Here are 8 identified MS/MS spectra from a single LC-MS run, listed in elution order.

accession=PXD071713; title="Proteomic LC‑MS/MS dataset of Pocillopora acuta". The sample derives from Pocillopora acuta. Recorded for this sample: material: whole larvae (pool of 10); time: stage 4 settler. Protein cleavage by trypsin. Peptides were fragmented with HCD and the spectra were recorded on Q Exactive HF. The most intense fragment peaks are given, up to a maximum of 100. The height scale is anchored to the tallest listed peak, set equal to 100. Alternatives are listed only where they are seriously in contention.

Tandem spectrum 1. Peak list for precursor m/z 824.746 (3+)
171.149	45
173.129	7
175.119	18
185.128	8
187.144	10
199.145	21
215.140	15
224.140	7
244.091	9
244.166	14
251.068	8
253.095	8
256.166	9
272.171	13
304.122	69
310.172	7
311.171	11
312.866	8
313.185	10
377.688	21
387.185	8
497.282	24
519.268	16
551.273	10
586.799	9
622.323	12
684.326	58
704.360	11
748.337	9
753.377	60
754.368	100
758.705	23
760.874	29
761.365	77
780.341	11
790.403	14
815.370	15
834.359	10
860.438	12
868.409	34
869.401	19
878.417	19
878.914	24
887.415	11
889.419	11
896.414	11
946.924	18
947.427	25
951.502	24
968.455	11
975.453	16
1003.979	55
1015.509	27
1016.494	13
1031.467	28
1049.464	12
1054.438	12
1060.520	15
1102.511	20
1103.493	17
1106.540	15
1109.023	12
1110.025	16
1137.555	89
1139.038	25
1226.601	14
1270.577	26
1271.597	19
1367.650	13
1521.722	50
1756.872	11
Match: VVGPIGGHPHPGPPAAYNPC[+57.0215]PQPR
Certainty: very likely
Modifications: carbamidomethylation on C20
Calculated mass: 2471.2281 Da
From protein: Uncharacterized protein (PMEA_00027653, A0AAU9XQI9)
Protein positions: 100-123
Neutral mass: 2471.216 Da
Assigned peaks: 754.368 is y6; 1137.555 is y22^2+; 761.365 is y14^2+; 684.326 is y12^2+; 1003.979 is y19^2+; 1521.722 is y14; 171.149 is a2; 868.409 is y7; 1031.467 is y8; 1270.577 is y11; 878.914 is y16^2+ M+1; 951.502 is b10; 497.282 is y4; 758.705 is y22^3+; 377.688 is y6^2+; 199.145 is b2; 1102.511 is y9; 878.417 is y16^2+; 175.119 is y1; 975.453 is y18^2+; 1060.520 is y20^2+; 1367.650 is y12; 272.171 is y2; 1109.023 is y21^2+; 256.166 is b3

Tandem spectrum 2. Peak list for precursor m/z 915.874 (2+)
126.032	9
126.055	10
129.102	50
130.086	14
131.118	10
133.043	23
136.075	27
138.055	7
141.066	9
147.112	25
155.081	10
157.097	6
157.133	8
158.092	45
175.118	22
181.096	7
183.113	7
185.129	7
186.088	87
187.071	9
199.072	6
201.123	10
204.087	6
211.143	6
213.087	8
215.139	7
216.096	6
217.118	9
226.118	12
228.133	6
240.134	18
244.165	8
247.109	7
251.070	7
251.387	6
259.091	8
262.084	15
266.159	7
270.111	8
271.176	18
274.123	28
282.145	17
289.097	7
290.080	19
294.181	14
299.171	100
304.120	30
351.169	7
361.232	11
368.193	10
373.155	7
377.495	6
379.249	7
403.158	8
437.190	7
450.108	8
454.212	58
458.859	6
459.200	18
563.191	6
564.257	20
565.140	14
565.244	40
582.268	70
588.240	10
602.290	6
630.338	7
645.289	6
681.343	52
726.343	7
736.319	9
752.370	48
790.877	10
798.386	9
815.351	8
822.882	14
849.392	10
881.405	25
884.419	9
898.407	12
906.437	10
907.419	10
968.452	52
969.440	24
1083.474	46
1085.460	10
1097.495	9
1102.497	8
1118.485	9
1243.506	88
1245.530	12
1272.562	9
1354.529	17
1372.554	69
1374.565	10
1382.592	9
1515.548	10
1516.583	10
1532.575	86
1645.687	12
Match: NALC[+57.0215]EC[+57.0215]DSEAVQC[+57.0215]FK
Certainty: near certain
Modifications: carbamidomethylation on C4, carbamidomethylation on C6 and carbamidomethylation on C13
Calculated mass: 1829.7383 Da
Neutral mass: 1829.733 Da
Assigned peaks: 299.171 is b3; 1243.506 is y10; 186.088 is b2; 1532.575 is y12; 582.268 is y4; 1372.554 is y11; 454.212 is y3; 968.452 is y8; 681.343 is y5; 129.102 is y1-18; 752.370 is y6; 1083.474 is y9; 158.092 is a2; 565.244 is y4-17; 274.123 is internal-LC[+57.0215]; 147.112 is y1; 881.405 is y7; 133.043 is imm(C(cam)); 564.257 is y4-18; 290.080 is internal-C[+57.0215]E; 271.176 is a3; 459.200 is b4; 282.145 is b3-17; 1354.529 is y11-18; 262.084 is internal-C[+57.0215]E-28; 130.086 is y1-17; 294.181 is y2; 565.140 is internal-C[+57.0215]EC[+57.0215]D; 1645.687 is y13; 588.240 is b5; 1515.548 is y12-17; 157.133 is internal-AL-28; 450.108 is internal-C[+57.0215]EC[+57.0215]; 289.097 is internal-QC[+57.0215]; 185.129 is internal-AL; 437.190 is y3-17; 563.191 is internal-LC[+57.0215]EC[+57.0215]; 228.133 is internal-VQ

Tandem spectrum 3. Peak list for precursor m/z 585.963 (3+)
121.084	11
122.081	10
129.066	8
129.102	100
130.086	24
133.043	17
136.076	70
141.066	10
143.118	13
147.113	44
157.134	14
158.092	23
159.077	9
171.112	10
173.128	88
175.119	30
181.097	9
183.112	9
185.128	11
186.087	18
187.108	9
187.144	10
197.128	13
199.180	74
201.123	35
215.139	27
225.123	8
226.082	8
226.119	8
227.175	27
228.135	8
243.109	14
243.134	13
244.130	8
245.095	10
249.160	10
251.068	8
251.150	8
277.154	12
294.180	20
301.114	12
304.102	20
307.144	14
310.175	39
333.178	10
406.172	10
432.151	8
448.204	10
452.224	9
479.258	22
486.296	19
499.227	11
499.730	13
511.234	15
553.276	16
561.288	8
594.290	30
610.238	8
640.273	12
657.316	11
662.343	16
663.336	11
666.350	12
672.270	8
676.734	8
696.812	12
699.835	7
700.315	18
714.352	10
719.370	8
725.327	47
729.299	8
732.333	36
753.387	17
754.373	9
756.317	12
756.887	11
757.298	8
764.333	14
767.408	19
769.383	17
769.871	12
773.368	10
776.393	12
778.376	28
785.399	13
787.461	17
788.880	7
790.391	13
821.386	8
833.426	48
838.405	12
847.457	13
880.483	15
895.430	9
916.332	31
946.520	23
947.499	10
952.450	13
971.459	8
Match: TVELDDHLGGGPVQYR
Certainty: very likely
Alternatives: NAGEM[+15.9949]IDKLTLTYNR at M+1 - long shot
More than one peptide fits the precursor and some of the fragments.
Modifications: none
Calculated mass: 1754.8588 Da
From protein: HP domain-containing protein (pdam_00001693, A0A3M6UPL6)
Protein positions: 79-94
Neutral mass: 1754.867 Da
Assigned peaks (best match): 173.128 is a2; 136.076 is imm(Y); 833.426 is y8; 201.123 is b2; 175.119 is y1; 778.376 is y14^2+; 946.520 is y9; 158.092 is y1-17; 769.383 is y14-18^2+; 776.393 is y7; 769.871 is y14-17^2+; 657.316 is y12^2+; 183.112 is b2-18; 228.135 is internal-LGG
Probably co-isolated: FGNHGC[+57.0215]EGGLMDNAFK, charge 3, m/z 585.25; its peaks: 147.113 is y1; 294.180 is y2; 479.258 is y4; 594.290 is y5; 725.327 is y6; 895.430 is y8; 916.332 is b9; 952.450 is y9

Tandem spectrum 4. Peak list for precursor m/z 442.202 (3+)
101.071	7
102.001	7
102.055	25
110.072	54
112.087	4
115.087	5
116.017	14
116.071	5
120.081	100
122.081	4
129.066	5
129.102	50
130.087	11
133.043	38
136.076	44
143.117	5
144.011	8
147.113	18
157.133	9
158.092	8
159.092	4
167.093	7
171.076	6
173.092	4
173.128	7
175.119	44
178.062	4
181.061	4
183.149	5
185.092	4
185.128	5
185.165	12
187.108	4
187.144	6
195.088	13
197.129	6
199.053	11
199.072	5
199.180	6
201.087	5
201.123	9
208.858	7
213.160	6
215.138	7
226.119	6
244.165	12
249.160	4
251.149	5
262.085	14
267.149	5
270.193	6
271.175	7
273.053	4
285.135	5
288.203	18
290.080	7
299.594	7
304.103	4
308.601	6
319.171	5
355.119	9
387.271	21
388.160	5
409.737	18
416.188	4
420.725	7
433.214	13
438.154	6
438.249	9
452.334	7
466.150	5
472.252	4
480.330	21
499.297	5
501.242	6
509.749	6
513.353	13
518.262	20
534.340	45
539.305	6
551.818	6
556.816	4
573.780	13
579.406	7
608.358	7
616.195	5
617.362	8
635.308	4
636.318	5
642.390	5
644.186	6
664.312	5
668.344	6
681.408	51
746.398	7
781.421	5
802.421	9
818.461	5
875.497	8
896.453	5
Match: C[+57.0215]EC[+57.0215]GHFFVLR
Certainty: near certain
Modifications: carbamidomethylation on C1 and carbamidomethylation on C3
Calculated mass: 1323.5852 Da
From protein: Uncharacterized protein (PMEA_00004039, A0AAU9WDZ7)
Protein positions: 125-134
Neutral mass: 1323.584 Da
Assigned peaks: 120.081 is imm(F); 110.072 is imm(H); 681.408 is y5; 534.340 is y4; 175.119 is y1; 133.043 is a1; 102.055 is imm(E); 387.271 is y3; 518.262 is y8^2+; 409.737 is y6^2+; 288.203 is y2; 262.085 is a2; 195.088 is internal-GH; 573.780 is y9-18^2+; 185.165 is internal-VL-28; 355.119 is internal-C[+57.0215]GH; 438.249 is y7^2+; 158.092 is y1-17; 875.497 is y7; 167.093 is internal-GH-28; 271.175 is y2-17; 290.080 is b2; 270.193 is y2-18; 644.186 is b5; 509.749 is y8-17^2+; 213.160 is internal-VL; 818.461 is y6; 285.135 is internal-HF; 616.195 is a5; 112.087 is imm(R-17)

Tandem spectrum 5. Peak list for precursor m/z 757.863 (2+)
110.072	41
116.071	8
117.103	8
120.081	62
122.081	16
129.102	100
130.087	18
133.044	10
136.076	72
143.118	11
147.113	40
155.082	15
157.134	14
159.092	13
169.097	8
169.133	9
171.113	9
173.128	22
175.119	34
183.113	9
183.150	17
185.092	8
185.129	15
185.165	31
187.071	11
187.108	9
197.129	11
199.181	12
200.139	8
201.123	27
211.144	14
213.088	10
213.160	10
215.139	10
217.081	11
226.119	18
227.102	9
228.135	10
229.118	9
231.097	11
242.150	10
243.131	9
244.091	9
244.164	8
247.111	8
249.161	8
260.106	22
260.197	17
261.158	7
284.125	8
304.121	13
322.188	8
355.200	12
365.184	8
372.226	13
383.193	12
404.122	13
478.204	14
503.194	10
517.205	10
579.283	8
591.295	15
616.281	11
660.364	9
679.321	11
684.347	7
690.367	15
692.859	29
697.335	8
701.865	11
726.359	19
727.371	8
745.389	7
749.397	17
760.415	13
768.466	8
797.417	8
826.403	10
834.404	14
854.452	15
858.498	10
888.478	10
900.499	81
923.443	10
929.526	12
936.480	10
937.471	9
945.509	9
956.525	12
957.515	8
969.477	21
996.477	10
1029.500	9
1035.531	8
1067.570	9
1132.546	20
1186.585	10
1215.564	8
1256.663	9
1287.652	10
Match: [-17.0265]-QATVYDKFQFER
Certainty: very likely
Modifications: cyclisation to pyroglutamate on the N-terminus
Calculated mass: 1513.7201 Da
Neutral mass: 1513.711 Da
Assigned peaks: 136.076 is imm(Y); 120.081 is imm(F); 175.119 is y1; 969.477 is y7; 1132.546 is y8; 726.359 is y5; 155.082 is a2; 854.452 is y6; 383.193 is b4; 355.200 is a4; 284.125 is b3; 365.184 is b4-18

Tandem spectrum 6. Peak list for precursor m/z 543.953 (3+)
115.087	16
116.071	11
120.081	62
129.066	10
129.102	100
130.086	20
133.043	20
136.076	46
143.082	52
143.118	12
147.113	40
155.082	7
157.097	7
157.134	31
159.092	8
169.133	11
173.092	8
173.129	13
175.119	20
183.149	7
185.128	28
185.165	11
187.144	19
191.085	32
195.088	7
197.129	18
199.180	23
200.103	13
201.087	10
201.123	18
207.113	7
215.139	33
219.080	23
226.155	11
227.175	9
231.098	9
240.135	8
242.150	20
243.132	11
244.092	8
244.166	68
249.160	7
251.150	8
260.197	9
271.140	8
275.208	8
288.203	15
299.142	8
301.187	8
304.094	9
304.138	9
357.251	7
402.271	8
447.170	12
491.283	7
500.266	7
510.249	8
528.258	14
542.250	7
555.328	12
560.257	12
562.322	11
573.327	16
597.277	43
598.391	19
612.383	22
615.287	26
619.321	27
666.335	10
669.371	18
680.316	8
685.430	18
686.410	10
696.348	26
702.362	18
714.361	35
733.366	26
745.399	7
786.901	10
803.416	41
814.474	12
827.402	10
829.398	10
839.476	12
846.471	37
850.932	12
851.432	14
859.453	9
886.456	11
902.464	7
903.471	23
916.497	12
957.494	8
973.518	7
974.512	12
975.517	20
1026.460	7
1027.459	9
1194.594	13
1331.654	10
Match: HGFSVSVITESEIPK
Certainty: near certain
Modifications: none
Calculated mass: 1628.8410 Da
Neutral mass: 1628.837 Da
Assigned peaks: 129.102 is y1-18; 244.166 is y2; 120.081 is imm(F); 597.277 is b6-18; 803.416 is y7; 147.113 is y1; 714.361 is b7; 615.287 is b6; 696.348 is b7-18; 733.366 is b14-18^2+; 130.086 is y1-17; 702.362 is y6; 573.327 is y5; 528.258 is b5; 916.497 is y8; 447.170 is internal-TESE; 226.155 is y2-18; 299.142 is b6-18^2+; 510.249 is b5-18; 195.088 is b2; 357.251 is y3

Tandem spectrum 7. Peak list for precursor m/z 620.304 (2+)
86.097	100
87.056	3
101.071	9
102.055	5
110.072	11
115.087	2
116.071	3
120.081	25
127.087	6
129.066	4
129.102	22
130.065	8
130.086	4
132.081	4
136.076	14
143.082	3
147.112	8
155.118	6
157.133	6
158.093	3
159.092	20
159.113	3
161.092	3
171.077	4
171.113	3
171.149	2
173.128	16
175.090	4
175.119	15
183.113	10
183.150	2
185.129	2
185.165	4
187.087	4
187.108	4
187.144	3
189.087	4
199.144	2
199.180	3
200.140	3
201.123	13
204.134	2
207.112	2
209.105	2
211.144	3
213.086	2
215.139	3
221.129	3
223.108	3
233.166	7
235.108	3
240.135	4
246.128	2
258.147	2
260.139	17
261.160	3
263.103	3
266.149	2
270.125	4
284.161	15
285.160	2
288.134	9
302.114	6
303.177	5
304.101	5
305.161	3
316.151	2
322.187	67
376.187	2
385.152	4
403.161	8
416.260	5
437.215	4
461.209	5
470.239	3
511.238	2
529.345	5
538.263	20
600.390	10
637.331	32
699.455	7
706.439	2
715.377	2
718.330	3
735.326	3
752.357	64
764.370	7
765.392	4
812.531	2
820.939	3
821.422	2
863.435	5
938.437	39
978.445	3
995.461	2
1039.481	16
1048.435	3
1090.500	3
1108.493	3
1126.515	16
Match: LSTWDVTDFR
Certainty: near certain
Modifications: none
Calculated mass: 1238.5932 Da
Neutral mass: 1238.593 Da
Assigned peaks: 86.097 is imm(L/I); 322.187 is y2; 752.357 is y6; 938.437 is y7; 637.331 is y5; 120.081 is imm(F); 159.092 is imm(W); 538.263 is y4; 260.139 is internal-TW-28; 173.128 is a2; 1126.515 is y9; 1039.481 is y8; 175.119 is y1; 284.161 is b3-18; 201.123 is b2; 183.113 is b2-18; 288.134 is internal-TW; 403.161 is internal-TWD; 302.114 is internal-WD; 461.209 is y7-17^2+; 437.215 is y3; 171.077 is internal-ST-18; 189.087 is internal-ST; 385.152 is internal-TWD-18; 270.125 is internal-TW-18; 263.103 is internal-DF; 305.161 is y2-17; 470.239 is b4-18; 158.093 is y1-17; 161.092 is internal-ST-28; 235.108 is internal-DF-28; 735.326 is y6-17; 511.238 is y8-18^2+; 316.151 is internal-DVT

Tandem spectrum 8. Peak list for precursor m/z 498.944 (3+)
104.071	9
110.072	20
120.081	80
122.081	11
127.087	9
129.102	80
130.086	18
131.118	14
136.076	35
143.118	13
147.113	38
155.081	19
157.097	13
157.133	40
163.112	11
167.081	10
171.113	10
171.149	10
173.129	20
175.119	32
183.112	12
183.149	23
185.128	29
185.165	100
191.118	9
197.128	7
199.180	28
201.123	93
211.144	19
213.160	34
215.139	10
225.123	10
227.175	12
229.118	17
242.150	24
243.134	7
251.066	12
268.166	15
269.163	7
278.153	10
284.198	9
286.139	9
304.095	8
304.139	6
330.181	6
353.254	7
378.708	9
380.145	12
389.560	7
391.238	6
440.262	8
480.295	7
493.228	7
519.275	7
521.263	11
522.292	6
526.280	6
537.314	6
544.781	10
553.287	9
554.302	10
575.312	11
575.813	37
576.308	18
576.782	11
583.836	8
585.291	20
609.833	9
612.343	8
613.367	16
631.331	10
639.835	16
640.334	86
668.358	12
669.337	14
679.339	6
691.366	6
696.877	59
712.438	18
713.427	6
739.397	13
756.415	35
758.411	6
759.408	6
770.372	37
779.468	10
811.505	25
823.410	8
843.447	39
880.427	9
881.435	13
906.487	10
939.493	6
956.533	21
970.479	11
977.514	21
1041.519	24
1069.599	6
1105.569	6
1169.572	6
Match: LVLQAFFRPM[+15.9949]EK
Certainty: near certain
Modifications: oxidation on M10
Calculated mass: 1493.8065 Da
Neutral mass: 1493.810 Da
Assigned peaks: 185.165 is a2; 120.081 is imm(F); 129.102 is y1-18; 147.113 is y1; 213.160 is b2; 1041.519 is y8; 977.514 is y8-64; 585.291 is y9^2+; 130.086 is y1-17; 970.479 is y7; 521.263 is y8^2+; 576.782 is y9-17^2+; 906.487 is y7-64; 612.343 is y5-64; 823.410 is y6; 759.408 is y6-64; 691.366 is y11^2+; 1169.572 is y9